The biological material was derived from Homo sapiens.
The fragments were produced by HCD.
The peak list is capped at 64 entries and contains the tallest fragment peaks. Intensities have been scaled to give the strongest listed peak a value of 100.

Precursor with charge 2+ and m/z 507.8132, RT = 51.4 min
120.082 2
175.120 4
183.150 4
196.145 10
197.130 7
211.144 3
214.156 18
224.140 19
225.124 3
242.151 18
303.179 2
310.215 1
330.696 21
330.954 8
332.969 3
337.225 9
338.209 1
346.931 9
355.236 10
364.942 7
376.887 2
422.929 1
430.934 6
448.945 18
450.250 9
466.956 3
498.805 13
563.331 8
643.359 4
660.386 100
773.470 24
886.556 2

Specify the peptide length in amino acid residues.
8 residues.

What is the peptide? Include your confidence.
QLIPLFQR 0.99

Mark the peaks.
ion	m/z
imm(F)	120.082
y1	175.120
int. IP-CO	183.150
int. IP	211.144
a2	214.156
b2-H2O	224.140
b2-NH3	225.124
b2	242.151
y2	303.179
y5 2+	330.696
b3-H2O	337.225
b3-NH3	338.209
b3	355.236
y3	450.250
precursor-H2O 2+	498.805
y4	563.331
y5-NH3	643.359
y5	660.386
y6	773.470
y7	886.556

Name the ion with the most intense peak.
m/z 660.386 represents y5, namely the last 5 residues (PLFQR), charge 1+.

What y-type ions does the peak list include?
y1, y2, y3, y4, y5, y6 and y7.

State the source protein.
Dead end protein homolog 1 (DND1, Q8IYX4), residues 73 to 80.